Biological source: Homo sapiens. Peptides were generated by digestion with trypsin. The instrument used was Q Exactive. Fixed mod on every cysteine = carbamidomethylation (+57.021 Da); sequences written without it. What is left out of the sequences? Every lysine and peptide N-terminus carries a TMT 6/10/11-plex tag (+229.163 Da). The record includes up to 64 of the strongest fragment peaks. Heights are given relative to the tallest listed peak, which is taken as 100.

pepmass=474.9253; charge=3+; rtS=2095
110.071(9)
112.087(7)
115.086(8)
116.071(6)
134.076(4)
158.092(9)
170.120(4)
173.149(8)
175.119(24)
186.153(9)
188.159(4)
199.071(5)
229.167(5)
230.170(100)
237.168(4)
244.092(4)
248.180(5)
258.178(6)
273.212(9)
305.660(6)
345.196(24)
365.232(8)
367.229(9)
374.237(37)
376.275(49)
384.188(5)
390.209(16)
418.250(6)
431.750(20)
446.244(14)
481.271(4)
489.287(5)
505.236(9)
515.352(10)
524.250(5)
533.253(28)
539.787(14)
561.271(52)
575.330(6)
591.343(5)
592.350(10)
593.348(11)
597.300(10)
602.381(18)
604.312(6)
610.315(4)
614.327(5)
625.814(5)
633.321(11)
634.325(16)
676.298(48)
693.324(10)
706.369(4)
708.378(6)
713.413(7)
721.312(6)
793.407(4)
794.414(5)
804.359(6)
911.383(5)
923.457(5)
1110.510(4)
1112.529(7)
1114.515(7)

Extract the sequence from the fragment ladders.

A precursor at m/z 474.9253 with charge 3+ means a neutral mass of 1421.754 Da.

Stepping through the b ions from the N-terminus, beginning from a proton (1.007):
b1 345.196: +344.189 = D with the terminal +229.16
b2 446.244: +101.048 = T
b3 561.271: +115.027 = D
b4 676.298: +115.027 = D
b5 804.359: +128.061 = Q
Whole peptide (MH+, less water) minus the last b ion: 600.39 = a gap of unknown composition

What the steps support is DTDDQ[gap 600.39]; they leave the rest open.

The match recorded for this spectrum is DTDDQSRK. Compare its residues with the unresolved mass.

The gap of 600.39 is SRK(+229.16), calculated 600.391.
Whole peptide: calculated 1421.752 Da, measured 1421.754.

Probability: 99%
Fragment matches:
| m/z | ion |
|---|---|
| 230.17 | intact tag |
| 561.27 | b3 |
| 376.28 | y1 |
| 676.30 | b4 |
| 374.24 | y4^2 |
| 345.20 | b1 |
| 431.75 | y5^2 |
| 602.38 | y3-NH3 |
| 539.79 | y7^2 |
| 446.24 | b2 |
| 515.35 | y2-NH3 |
| 365.23 | y4-H2O^2 |
| 112.09 | imm(R-NH3) |
| 804.36 | b5 |
| 418.25 | a2 |
| 258.18 | y2-NH3^2 |
| 524.25 | b7^2 |
| 244.09 | int DQ |